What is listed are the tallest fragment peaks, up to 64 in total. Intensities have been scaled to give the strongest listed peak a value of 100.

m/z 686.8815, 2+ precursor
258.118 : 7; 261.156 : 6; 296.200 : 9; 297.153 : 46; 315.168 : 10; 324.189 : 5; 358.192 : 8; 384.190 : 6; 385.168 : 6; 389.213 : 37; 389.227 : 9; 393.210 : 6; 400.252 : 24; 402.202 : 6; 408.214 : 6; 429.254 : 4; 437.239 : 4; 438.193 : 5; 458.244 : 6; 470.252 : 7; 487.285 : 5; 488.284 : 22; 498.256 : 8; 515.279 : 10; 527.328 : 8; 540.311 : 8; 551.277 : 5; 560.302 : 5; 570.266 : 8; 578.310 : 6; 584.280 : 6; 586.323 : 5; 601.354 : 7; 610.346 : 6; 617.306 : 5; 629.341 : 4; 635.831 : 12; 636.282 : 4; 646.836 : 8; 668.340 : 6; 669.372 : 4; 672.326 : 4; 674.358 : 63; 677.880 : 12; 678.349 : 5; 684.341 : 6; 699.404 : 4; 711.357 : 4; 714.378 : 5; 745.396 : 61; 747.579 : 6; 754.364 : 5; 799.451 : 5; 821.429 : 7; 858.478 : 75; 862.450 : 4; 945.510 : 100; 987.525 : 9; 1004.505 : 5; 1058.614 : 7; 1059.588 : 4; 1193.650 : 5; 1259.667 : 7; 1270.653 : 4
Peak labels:
261.156 y3
297.153 b3-H2O
315.168 b3
389.213 y5
487.285 a5
488.284 y6
498.256 b5-NH3
515.279 b5
578.310 y12-NH3(2+)
610.346 b6-H2O
674.358 y7
677.880 prec-H2O(2+)
699.404 b7
745.396 y8
858.478 y9
945.510 y10
1058.614 y11
1259.667 y13
Candidate sequences:
1) LSNLSLAWVGAGGK | 99%
Formula: C62H101N17O18 | Precursor error: -1.9 ppm | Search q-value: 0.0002 | Protein match: Carbohydrate-selective porin OprB (Amuc_2127, B2UPQ8) | Position in protein: 234-247 | Precursor neutral mass: 1371.748 Da | Termini: one end was not made by the enzyme

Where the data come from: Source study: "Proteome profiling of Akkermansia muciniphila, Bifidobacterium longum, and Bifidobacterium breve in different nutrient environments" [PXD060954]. Sample from Akkermansia muciniphila ATCC BAA-835. Sample details: strain: ATCC BAA-835; treatment: monoculture; medium: BHI base medium; material: cell pellet; time: 24 h. Proteins were cut into peptides with trypsin. Run on timsTOF Pro.